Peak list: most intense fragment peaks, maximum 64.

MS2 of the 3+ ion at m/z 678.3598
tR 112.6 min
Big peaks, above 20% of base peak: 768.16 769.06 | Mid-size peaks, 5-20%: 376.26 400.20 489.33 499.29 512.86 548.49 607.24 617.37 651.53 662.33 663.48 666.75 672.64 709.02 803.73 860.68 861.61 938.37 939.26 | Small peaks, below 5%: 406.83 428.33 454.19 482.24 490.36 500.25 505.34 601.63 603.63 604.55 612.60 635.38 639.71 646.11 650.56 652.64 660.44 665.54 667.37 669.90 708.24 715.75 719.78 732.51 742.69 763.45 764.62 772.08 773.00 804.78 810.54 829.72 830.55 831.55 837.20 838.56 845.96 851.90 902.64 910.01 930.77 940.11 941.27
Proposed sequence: VDVNAPDVQAPDWHLK[TMT6plex]
ID confidence: 99%
Alternative assignments: none
Protein match: Neuroblast differentiation-associated protein AHNAK (AHNAK, Q09666); Protein positions: 2494-2509; Protein's organism: Homo sapiens; Measured neutral mass: 2032.058 Da; Order not shown by the fragments: V1-D2, P6-Q9, P11-H14
Interpreted peaks: y1 = 376.26 | b4 = 428.33 | y2 = 489.33 | b5 = 499.29 | b5 iso1 = 500.25 | y6^2 = 512.86 | y14^3 = 607.24 | y11^2 = 768.16 | y12^2 = 803.73 | y13^2 = 860.68 | b9 = 938.37 | b9 iso1 = 939.26

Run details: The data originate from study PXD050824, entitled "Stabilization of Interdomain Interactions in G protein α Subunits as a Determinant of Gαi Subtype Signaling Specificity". This sample is of Homo sapiens origin. Proximity-labeling proteomics compared the interaction partners of the closely related G protein subunits Gαi1 and Gαi2 to explain why Gαi1 engages targets such as PDZ-RhoGEF more strongly. Labeled proteins were digested on bead, multiplexed with TMT 11-plex and fractionated, so each run mixes all conditions. Digestion protease: trypsin. The spectra come from Orbitrap Fusion, and fragmentation was by CID. Fragment tolerance: 0.5 m/z.